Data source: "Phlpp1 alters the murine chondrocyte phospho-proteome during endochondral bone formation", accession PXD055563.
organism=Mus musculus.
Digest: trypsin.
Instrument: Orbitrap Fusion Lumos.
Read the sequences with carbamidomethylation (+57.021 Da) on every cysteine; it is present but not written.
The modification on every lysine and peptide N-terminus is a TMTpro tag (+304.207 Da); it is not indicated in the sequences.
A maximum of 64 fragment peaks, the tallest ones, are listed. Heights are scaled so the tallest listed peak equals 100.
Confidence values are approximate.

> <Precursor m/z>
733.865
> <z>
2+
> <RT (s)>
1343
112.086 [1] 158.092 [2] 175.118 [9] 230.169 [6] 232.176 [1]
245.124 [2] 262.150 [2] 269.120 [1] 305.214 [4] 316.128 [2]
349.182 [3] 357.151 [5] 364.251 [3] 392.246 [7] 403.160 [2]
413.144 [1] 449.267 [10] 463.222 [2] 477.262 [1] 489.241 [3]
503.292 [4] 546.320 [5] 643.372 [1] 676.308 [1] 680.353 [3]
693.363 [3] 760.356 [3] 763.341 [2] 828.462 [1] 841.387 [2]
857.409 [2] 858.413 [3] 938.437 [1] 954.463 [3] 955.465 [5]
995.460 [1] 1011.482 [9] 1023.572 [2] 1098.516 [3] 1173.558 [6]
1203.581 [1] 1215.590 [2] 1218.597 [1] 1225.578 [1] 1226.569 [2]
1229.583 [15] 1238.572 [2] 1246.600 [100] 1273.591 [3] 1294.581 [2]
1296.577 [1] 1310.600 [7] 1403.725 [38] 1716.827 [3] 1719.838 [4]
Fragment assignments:
- 112.086: R-NH3 immonium
- 158.092: y1-NH3
- 175.118: y1
- 245.124: y2-NH3
- 262.150: y2
- 305.214: intact tag
- 349.182: y3
- 364.251: a1
- 392.246: b1
- 449.267: b2
- 489.241: y5-CH4SO
- 546.320: b3
- 643.372: b4
- 760.356: y8-CH4SO
- 857.409: y9-CH4SO
- 954.463: y10-CH4SO
- 1011.482: y11-CH4SO
Suggested sequence: SGPPPSSGM[Oxidation]SSR (90%)
Modifications: oxidation on M9; Formula: C53[13C]7H100N16[15N]2O22S; Theoretical neutral mass: 1465.7156 Da; Share of listed intensity explained: 22%; Backbone bonds with an ion: 7 of 11; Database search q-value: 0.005